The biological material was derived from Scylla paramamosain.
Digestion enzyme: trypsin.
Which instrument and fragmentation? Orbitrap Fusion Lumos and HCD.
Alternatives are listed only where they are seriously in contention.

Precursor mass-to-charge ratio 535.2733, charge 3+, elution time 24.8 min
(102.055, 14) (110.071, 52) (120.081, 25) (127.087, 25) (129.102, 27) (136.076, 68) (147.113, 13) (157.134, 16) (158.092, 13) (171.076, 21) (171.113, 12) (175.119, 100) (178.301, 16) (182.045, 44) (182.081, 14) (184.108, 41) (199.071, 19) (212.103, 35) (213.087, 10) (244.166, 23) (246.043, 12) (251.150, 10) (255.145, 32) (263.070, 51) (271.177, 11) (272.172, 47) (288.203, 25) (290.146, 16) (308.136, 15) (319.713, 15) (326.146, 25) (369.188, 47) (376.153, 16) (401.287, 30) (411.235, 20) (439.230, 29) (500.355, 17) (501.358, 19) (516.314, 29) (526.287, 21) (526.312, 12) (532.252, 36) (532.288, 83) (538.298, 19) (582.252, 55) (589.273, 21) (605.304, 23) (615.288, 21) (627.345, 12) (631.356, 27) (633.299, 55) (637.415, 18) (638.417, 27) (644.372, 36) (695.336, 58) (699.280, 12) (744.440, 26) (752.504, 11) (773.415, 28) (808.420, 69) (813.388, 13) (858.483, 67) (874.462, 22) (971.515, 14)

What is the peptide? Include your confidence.
RPDYTPTEQDILR
Match probability: 0.99

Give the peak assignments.
175.119 is y1; 288.203 is y2; 401.287 is y3; 516.314 is y4; 644.372 is y5; 773.415 is y6; 874.462 is y7; 971.515 is y8; 369.188 is b3; 532.252 is b4; 633.299 is b5; 158.092 is y1-17; 271.177 is y2-17; 627.345 is y5-17; 615.288 is b5-18; 813.388 is b7-18; 605.304 is a5; 102.055 is Imm-E; 136.076 is Imm-Y
Probable co-eluting peptide: DM[Oxidation]LLYEDR, charge 2, m/z 535.74; its peaks: 263.070 is b2; 290.146 is y2; 376.153 is b3; 582.252 is y4; 695.336 is y5; 808.420 is y6